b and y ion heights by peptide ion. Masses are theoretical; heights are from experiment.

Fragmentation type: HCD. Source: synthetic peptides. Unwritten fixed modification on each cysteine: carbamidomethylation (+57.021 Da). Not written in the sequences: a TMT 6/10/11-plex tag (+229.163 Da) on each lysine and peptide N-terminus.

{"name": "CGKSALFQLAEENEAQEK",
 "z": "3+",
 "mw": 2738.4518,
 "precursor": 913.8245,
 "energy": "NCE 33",
 "mz_array": [376.276, 390.201, 481.778, 505.318, 538.320, 611.855, 633.377, 675.884, 704.414, 732.426, 767.944, 832.466, 833.457, 896.987, 947.500, 954.008, 1018.530, 1054.048, 1076.542, 1205.585, 1276.622],
 "intensity_array": [32.0, 4.0, 11.0, 17.0, 24.0, 33.0, 22.0, 100.0, 29.0, 49.0, 51.0, 44.0, 25.0, 27.0, 26.0, 16.0, 19.0, 8.0, 16.0, 12.0, 21.0],
 "assignment": ["y1", "b1", "b5++", "y2", "b6++", "b7++", "y3", "b8++", "y4", "b9++", "b10++", "b11++", "y5", "b12++", "y6", "b13++", "b14++", "b15++", "y7", "y8", "y9"]}

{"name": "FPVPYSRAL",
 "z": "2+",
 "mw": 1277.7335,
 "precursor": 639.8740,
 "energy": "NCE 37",
 "mz_array": [132.102, 203.139, 353.698, 359.240, 377.239, 446.272, 474.291, 538.808, 573.360, 609.336, 706.388, 805.457, 833.476, 902.509, 920.508],
 "intensity_array": [4.0, 5.0, 4.0, 3.0, 97.0, 4.0, 10.0, 23.0, 59.0, 2.0, 29.0, 7.0, 8.0, 100.0, 3.0],
 "assignment": ["y1", "y2", "y6++", "y3", "b1", "y4", "b2", "b7++", "b3", "y5", "y6", "y7", "b5", "y8", "b6"]}

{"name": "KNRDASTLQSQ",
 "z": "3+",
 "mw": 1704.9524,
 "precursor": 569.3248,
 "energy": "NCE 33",
 "mz_array": [147.076, 234.108, 362.167, 486.803, 616.362, 672.904, 736.933, 780.449],
 "intensity_array": [39.0, 40.0, 5.0, 14.0, 21.0, 50.0, 100.0, 25.0],
 "assignment": ["y1", "y2", "y3", "b4++", "b7++", "b8++", "b9++", "b10++"]}

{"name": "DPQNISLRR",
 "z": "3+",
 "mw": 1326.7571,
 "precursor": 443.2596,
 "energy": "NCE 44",
 "mz_array": [175.119, 222.656, 266.172, 322.714, 331.220, 345.197, 379.735, 442.250, 443.764, 492.291, 531.336, 570.308, 684.351, 758.463],
 "intensity_array": [56.0, 2.0, 2.0, 2.0, 1.0, 100.0, 1.0, 11.0, 2.0, 13.0, 4.0, 13.0, 5.0, 1.0],
 "assignment": ["y1", "y3++", "y4++", "y5++", "y2", "b1", "y6++", "b2", "y7++", "y8++", "y4", "b3", "b4", "y6"]}

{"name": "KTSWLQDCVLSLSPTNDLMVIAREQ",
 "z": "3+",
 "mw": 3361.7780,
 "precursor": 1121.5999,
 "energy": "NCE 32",
 "mz_array": [147.076, 388.258, 432.220, 481.297, 503.257, 537.839, 587.428, 601.869, 616.341, 659.382, 688.476, 715.410, 737.372, 739.397, 788.932, 845.474, 846.450, 888.990, 945.532, 959.534, 961.587, 989.048, 1088.098, 1289.652, 1317.757, 1324.695, 1386.705, 1388.686, 1430.771, 1473.737, 1477.787, 1576.856, 1586.821, 1673.853, 1786.937],
 "intensity_array": [40.6, 2.7, 6.8, 8.1, 21.6, 13.5, 13.5, 24.3, 20.3, 60.8, 5.4, 17.6, 6.8, 90.5, 100.0, 90.5, 25.7, 60.8, 12.2, 16.2, 5.4, 27.0, 4.1, 4.1, 5.4, 2.7, 52.7, 8.1, 6.8, 28.4, 6.8, 4.1, 6.8, 9.5, 2.7],
 "assignment": ["y1", "b3++", "y3", "b4++", "y4", "b5++", "b1", "b6++", "y5", "b7++", "b2", "y6", "y13++", "b8++", "b9++", "b10++", "y7", "b11++", "b12++", "y8", "b4", "b13++", "b15++", "y11", "b7", "b19++", "y12", "y24++", "b21++", "y13", "b8", "b9", "y14", "y15", "y16"]}

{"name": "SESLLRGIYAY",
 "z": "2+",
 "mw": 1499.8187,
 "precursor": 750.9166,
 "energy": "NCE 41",
 "mz_array": [182.081, 253.118, 317.202, 416.182, 446.245, 458.277, 486.787, 533.277, 543.329, 624.861, 646.361, 660.380, 742.388, 759.445, 855.472, 968.556, 1055.588, 1184.631],
 "intensity_array": [24.2, 15.4, 15.4, 4.4, 24.2, 18.7, 7.7, 43.9, 5.5, 15.4, 100.0, 6.6, 13.2, 52.7, 9.9, 5.5, 28.6, 14.3],
 "assignment": ["y1", "y2", "b1", "y3", "b2", "b6++", "b7++", "b3", "b8++", "b9++", "b4", "b10++", "y6", "b5", "y7", "y8", "y9", "y10"]}

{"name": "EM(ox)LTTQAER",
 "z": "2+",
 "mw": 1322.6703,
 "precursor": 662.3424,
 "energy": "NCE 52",
 "mz_array": [175.119, 304.162, 359.213, 375.199, 503.257, 506.248, 604.305, 619.332, 705.353, 720.380, 818.437],
 "intensity_array": [100.0, 7.0, 60.0, 8.0, 18.0, 12.0, 39.0, 4.0, 9.0, 2.0, 7.0],
 "assignment": ["y1", "y2", "b1", "y3", "y4", "b2", "y5", "b3", "y6", "b4", "y7"]}

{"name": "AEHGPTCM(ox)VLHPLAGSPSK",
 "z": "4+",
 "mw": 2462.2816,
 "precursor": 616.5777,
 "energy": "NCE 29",
 "mz_array": [280.684, 284.158, 312.669, 324.200, 376.276, 411.719, 430.250, 444.771, 463.308, 491.734, 493.298, 493.574, 525.925, 560.361, 561.827, 563.620, 565.252, 567.309, 581.643, 587.299, 606.306, 613.993, 614.786, 624.330, 635.317, 647.393, 671.328, 704.414, 739.858, 775.451, 821.436, 822.431, 871.960, 888.535, 952.471, 985.588, 1341.649],
 "intensity_array": [37.0, 12.0, 12.0, 4.0, 36.0, 5.0, 14.0, 3.0, 25.0, 5.0, 41.0, 31.0, 6.0, 100.0, 3.0, 23.0, 15.0, 32.0, 4.0, 19.0, 9.0, 5.0, 43.0, 22.0, 5.0, 16.0, 40.0, 58.0, 37.0, 75.0, 5.0, 5.0, 6.0, 9.0, 8.0, 21.0, 10.0],
 "assignment": ["y3++", "b3++", "b4++", "y4++", "y1", "b6++", "b2", "y7++", "y2", "b7++", "y8++", "b11+++", "b12+++", "y3", "y9++", "b13+++", "b8++", "b3", "y14+++", "b14+++", "b15+++", "y15+++", "b9++", "b4", "b16+++", "y4", "b10++", "y5", "b11++", "y6", "y13++", "b6", "y14++", "y7", "b16++", "y8", "b10"]}

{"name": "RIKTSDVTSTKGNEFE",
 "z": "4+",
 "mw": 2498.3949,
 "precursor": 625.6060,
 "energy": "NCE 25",
 "mz_array": [148.060, 295.129, 387.245, 420.268, 424.171, 453.950, 482.961, 516.643, 570.790, 595.236, 629.898, 635.729, 654.737, 680.422, 692.751, 723.938, 735.765, 784.788, 952.494, 1340.690],
 "intensity_array": [20.0, 31.0, 18.0, 1.0, 2.0, 5.0, 3.0, 4.0, 2.0, 3.0, 3.0, 32.0, 8.0, 3.0, 21.0, 2.0, 100.0, 27.0, 1.0, 2.0],
 "assignment": ["y1", "y2", "b6+++", "b7+++", "y3", "b8+++", "b9+++", "b10+++", "y8++", "y5", "b7++", "b11+++", "b12+++", "b8++", "b13+++", "b9++", "b14+++", "b15+++", "y6", "y10"]}

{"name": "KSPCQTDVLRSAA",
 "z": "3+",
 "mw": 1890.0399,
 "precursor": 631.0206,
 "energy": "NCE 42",
 "mz_array": [161.092, 248.124, 294.218, 337.734, 386.260, 404.225, 466.275, 530.305, 560.774, 580.829, 587.428, 616.378, 638.342, 687.876, 731.405, 744.418, 822.469, 832.452, 960.511, 1120.542, 1217.594, 1275.677, 1304.626],
 "intensity_array": [5.0, 2.0, 19.0, 19.0, 1.0, 6.0, 17.0, 12.0, 2.0, 6.0, 12.0, 46.0, 100.0, 16.0, 9.0, 6.0, 1.0, 17.0, 5.0, 7.0, 10.0, 2.0, 6.0],
 "assignment": ["y2", "y3", "b1++", "b2++", "b3++", "y4", "b4++", "b5++", "y10++", "b6++", "b1", "y6", "b7++", "b8++", "y7", "b9++", "b10++", "y8", "y9", "y10", "y11", "b7", "y12"]}

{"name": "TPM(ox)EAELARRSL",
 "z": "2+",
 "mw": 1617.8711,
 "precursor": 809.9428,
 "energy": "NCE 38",
 "mz_array": [219.134, 331.218, 375.235, 458.272, 522.793, 531.336, 575.306, 602.373, 622.829, 644.838, 700.880, 715.457, 744.396, 775.386, 844.500, 904.428, 915.537, 1017.512, 1044.580, 1288.668, 1400.752],
 "intensity_array": [2.0, 100.0, 20.0, 4.0, 3.0, 3.0, 1.0, 4.0, 1.0, 5.0, 9.0, 16.0, 4.0, 1.0, 2.0, 3.0, 13.0, 1.0, 3.0, 3.0, 5.0],
 "assignment": ["y2", "b1", "y3", "y8++", "y9++", "y4", "b3", "y5", "b9++", "y11++", "b10++", "y6", "b11++", "b5", "y7", "b6", "y8", "b7", "y9", "y11", "b10"]}

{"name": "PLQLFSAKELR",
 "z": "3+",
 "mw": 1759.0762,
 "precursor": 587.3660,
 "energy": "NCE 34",
 "mz_array": [175.119, 288.203, 387.755, 417.246, 423.274, 440.307, 466.790, 540.324, 568.366, 596.866, 660.896, 672.426, 681.450, 717.438, 736.948, 793.490, 828.518, 915.550, 932.573, 1079.641],
 "intensity_array": [51.0, 100.0, 1.0, 2.0, 3.0, 10.0, 3.0, 5.0, 24.0, 6.0, 8.0, 10.0, 13.0, 4.0, 82.0, 22.0, 5.0, 4.0, 3.0, 2.0],
 "assignment": ["y1", "y2", "y4++", "y3", "y5++", "b2", "y6++", "y7++", "b3", "y8++", "y9++", "b8++", "b4", "y10++", "b9++", "b10++", "b5", "b6", "y6", "y7"]}

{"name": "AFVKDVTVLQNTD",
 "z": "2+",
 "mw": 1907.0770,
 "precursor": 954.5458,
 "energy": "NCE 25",
 "mz_array": [235.092, 301.207, 349.135, 448.276, 477.194, 547.344, 559.852, 590.278, 610.376, 659.910, 689.346, 716.452, 780.482, 790.394, 837.503, 888.027, 889.463, 904.602, 1019.629, 1118.697, 1219.745, 1318.813, 1361.747, 1431.898, 1460.816, 1559.956, 1607.884],
 "intensity_array": [2.0, 6.0, 5.0, 4.0, 12.0, 6.0, 8.0, 16.0, 10.0, 46.0, 2.0, 55.0, 100.0, 3.0, 75.0, 75.0, 7.0, 5.0, 16.0, 6.0, 7.0, 18.0, 2.0, 15.0, 2.0, 4.0, 2.0],
 "assignment": ["y2", "b1", "y3", "b2", "y4", "b3", "b6++", "y5", "b7++", "b8++", "y6", "b9++", "b10++", "y7", "b11++", "b12++", "y8", "b4", "b5", "b6", "b7", "b8", "y10", "b9", "y11", "b10", "y12"]}

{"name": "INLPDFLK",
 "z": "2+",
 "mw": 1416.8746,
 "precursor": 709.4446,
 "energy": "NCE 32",
 "mz_array": [343.254, 376.276, 424.758, 457.297, 489.360, 570.381, 636.428, 667.434, 751.455, 782.461, 848.508, 929.529, 961.592, 1042.613, 1075.635],
 "intensity_array": [41.0, 32.0, 2.0, 54.0, 10.0, 63.0, 60.0, 1.0, 6.0, 47.0, 100.0, 9.0, 13.0, 11.0, 39.0],
 "assignment": ["b1", "y1", "y5++", "b2", "y2", "b3", "y3", "b4", "y4", "b5", "y5", "b6", "y6", "b7", "y7"]}